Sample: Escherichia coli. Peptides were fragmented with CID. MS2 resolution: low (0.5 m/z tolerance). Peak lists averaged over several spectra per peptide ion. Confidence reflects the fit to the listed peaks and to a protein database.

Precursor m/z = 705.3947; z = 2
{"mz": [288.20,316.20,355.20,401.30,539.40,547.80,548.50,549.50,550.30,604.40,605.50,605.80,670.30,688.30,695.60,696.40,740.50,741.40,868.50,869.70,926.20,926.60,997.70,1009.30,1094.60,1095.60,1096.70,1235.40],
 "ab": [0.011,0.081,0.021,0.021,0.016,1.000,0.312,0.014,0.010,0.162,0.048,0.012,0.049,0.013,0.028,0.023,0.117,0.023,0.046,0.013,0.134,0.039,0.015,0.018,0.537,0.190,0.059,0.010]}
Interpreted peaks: 401.30 [y3] | 740.50 [y6] | 868.50 [y7] | 1094.60 [y9] | 547.80 [y9 2+] | 604.40 [y10 2+] | 316.20 [b3] | 670.30 [b6] | 741.40 [y6 M+1] | 1095.60 [y9 M+1]
Suggested sequence: MAIPEQPLEILR
Match probability: 99%
Runners-up: none close
Formula: C63H108N16O18S; Calculated monoisotopic mass: 1408.7748 Da; Backbone bonds with an ion: 5 of 11; Protein match: Hydrogenase-1 large chain (hyaB, P0ACD8); Residues the ladder does not order: M1-A2, P4-E5, P7-E9, I10-R12